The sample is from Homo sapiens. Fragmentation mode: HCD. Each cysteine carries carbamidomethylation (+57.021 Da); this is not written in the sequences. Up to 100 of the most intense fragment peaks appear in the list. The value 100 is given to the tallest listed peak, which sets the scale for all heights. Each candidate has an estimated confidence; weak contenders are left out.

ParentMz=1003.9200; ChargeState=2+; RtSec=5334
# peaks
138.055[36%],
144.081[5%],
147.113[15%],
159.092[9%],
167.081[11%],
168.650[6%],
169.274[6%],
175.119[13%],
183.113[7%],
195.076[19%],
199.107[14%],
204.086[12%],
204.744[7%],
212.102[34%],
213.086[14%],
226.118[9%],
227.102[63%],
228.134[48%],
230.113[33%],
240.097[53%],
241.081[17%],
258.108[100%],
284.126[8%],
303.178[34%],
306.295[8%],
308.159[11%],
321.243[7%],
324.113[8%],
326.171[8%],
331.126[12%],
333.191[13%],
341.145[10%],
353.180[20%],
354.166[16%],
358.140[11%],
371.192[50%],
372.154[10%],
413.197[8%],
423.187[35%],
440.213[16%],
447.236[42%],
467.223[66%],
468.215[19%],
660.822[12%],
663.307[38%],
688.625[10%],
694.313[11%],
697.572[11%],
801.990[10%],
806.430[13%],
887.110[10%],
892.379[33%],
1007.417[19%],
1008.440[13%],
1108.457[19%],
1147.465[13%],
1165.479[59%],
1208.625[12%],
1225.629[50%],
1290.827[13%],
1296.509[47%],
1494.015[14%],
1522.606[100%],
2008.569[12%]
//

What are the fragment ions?
147.113 -> y1 +K, 333.191 -> y2 +W, 447.236 -> y3 +N, 663.307 -> y5 +SE, 892.379 -> y7 +ND, 1007.417 -> y8 +D, 1108.457 -> y9 +T, 1165.479 -> y10 +G, 1296.509 -> y11 +M, 1522.606 -> y13 +PE, 258.108 -> b2 +QE, 371.192 -> b3 +L, 1147.465 -> y10-H2O, 240.097 -> b2-H2O, 241.081 -> b2-NH3, 353.180 -> b3-H2O, 354.166 -> b3-NH3, 467.223 -> b4-H2O, 468.215 -> b4-NH3, 694.313 -> b6-NH3, 230.113 -> a2, 199.107 -> PE-CO internal, 212.102 -> NP internal, 227.102 -> PE internal, 228.134 -> LN internal, 331.126 -> TDN internal, 341.145 -> NPE internal, 358.140 -> PEM internal, 159.092 -> imm W

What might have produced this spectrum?
QELNPEMGTDNDSENWK, probability 99%